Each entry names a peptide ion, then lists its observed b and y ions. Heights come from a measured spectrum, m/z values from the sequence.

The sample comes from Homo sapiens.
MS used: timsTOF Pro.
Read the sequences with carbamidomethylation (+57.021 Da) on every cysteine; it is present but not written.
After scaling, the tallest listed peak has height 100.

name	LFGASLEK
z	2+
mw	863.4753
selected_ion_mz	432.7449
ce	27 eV
| Peak m/z | relative abundance | ion |
| :-: | :-: | :-: |
| 261.16 | 79 | b2 |
| 276.16 | 90 | y2 |
| 318.18 | 100 | b3 |
| 389.24 | 76 | y3 |
| 476.27 | 66 | y4 |
| 547.31 | 75 | y5 |
| 589.33 | 61 | b6 |
| 604.33 | 43 | y6 |
| 751.40 | 83 | y7 |

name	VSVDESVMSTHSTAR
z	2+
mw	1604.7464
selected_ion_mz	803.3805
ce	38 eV
| Peak m/z | relative abundance | ion |
| :-: | :-: | :-: |
| 434.24 | 84 | y4 |
| 571.29 | 93 | y5 |
| 716.35 | 54 | b7 |
| 759.37 | 65 | y7 |
| 890.41 | 49 | y8 |
| 1076.52 | 59 | y10 |
| 1320.58 | 100 | y12 |

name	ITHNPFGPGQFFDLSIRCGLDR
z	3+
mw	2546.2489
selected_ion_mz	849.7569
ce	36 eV
| Peak m/z | relative abundance | ion |
| :-: | :-: | :-: |
| 352.20 | 63 | b3 |
| 460.25 | 61 | y4 |
| 466.24 | 75 | b4 |
| 525.26 | 79 | b10++ |
| 710.36 | 61 | b6 |
| 767.38 | 80 | b7 |
| 889.47 | 75 | y7 |
| 919.45 | 94 | y16++ |
| 964.49 | 75 | b17++ |
| 1041.51 | 66 | y18++ |
| 1049.52 | 49 | b10 |
| 1098.54 | 66 | y19++ |
| 1129.56 | 29 | b20++ |
| 1187.08 | 100 | b21++ |
| 1343.65 | 40 | b12 |

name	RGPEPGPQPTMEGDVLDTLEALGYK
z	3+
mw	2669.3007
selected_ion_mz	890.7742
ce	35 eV
| Peak m/z | relative abundance | ion |
| :-: | :-: | :-: |
| 367.20 | 79 | y3 |
| 410.21 | 100 | b8++ |
| 440.23 | 55 | b4 |
| 537.28 | 38 | b5 |
| 551.32 | 36 | y5 |
| 561.81 | 87 | y10++ |
| 574.78 | 62 | b11++ |
| 594.30 | 34 | b6 |
| 639.30 | 73 | b12++ |
| 680.36 | 49 | y6 |
| 697.36 | 82 | y13++ |
| 725.33 | 57 | b14++ |
| 774.86 | 84 | b15++ |
| 793.45 | 77 | y7 |
| 819.41 | 48 | b8 |
| 831.40 | 85 | b16++ |
| 888.91 | 43 | b17++ |
| 894.49 | 52 | y8 |
| 926.46 | 62 | y17++ |
| 939.44 | 55 | b18++ |
| 995.98 | 85 | b19++ |
| 1009.52 | 46 | y9 |
| 1017.51 | 73 | b10 |
| 1060.50 | 52 | b20++ |
| 1096.02 | 73 | b21++ |
| 1122.60 | 34 | y10 |
| 1152.56 | 27 | b22++ |
| 1221.67 | 16 | y11 |
| 1277.59 | 58 | b12 |
| 1336.70 | 52 | y12 |
| 1393.72 | 41 | y13 |
| 1449.64 | 34 | b14 |
| 1522.76 | 55 | y14 |

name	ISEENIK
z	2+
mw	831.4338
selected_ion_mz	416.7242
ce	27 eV
| Peak m/z | relative abundance | ion |
| :-: | :-: | :-: |
| 374.24 | 19 | y3 |
| 503.28 | 8 | y4 |
| 573.25 | 9 | b5 |
| 632.32 | 36 | y5 |
| 686.34 | 1 | b6 |
| 719.36 | 100 | y6 |

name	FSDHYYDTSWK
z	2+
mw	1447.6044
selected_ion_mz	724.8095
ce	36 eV
| Peak m/z | relative abundance | ion |
| :-: | :-: | :-: |
| 333.19 | 84 | y2 |
| 420.22 | 92 | y3 |
| 487.19 | 55 | b4 |
| 521.27 | 63 | y4 |
| 636.30 | 22 | y5 |
| 650.26 | 60 | b5 |
| 799.36 | 96 | y6 |
| 813.32 | 47 | b6 |
| 928.35 | 49 | b7 |
| 962.43 | 100 | y7 |
| 1029.39 | 26 | b8 |
| 1099.48 | 50 | y8 |
| 1116.43 | 64 | b9 |
| 1214.51 | 33 | y9 |
| 1301.54 | 55 | y10 |

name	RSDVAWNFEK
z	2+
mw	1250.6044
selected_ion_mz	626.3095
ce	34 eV
| Peak m/z | relative abundance | ion |
| :-: | :-: | :-: |
| 276.16 | 48 | y2 |
| 359.17 | 37 | b3 |
| 423.22 | 36 | y3 |
| 458.24 | 66 | b4 |
| 529.27 | 30 | b5 |
| 537.27 | 31 | y4 |
| 715.35 | 100 | b6 |
| 723.35 | 30 | y5 |
| 829.40 | 43 | b7 |
| 976.46 | 49 | b8 |
| 1095.51 | 18 | y9 |
| 1105.51 | 31 | b9 |

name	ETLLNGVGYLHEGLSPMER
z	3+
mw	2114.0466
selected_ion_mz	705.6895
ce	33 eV
| Peak m/z | relative abundance | ion |
| :-: | :-: | :-: |
| 304.16 | 54 | y2 |
| 344.18 | 57 | b3 |
| 435.20 | 59 | y3 |
| 528.25 | 78 | y9++ |
| 532.25 | 36 | y4 |
| 571.31 | 50 | b5 |
| 584.79 | 54 | y10++ |
| 599.32 | 30 | b11++ |
| 619.29 | 65 | y5 |
| 628.33 | 100 | b6 |
| 694.84 | 57 | y12++ |
| 732.37 | 43 | y6 |
| 744.37 | 57 | y13++ |
| 772.88 | 52 | y14++ |
| 784.42 | 8 | b8 |
| 789.39 | 43 | y7 |
| 829.90 | 87 | y15++ |
| 886.44 | 37 | y16++ |
| 918.43 | 48 | y8 |
| 942.99 | 56 | y17++ |
| 993.51 | 68 | y18++ |
| 1055.49 | 53 | y9 |
| 1168.58 | 25 | y10 |
| 1388.66 | 29 | y12 |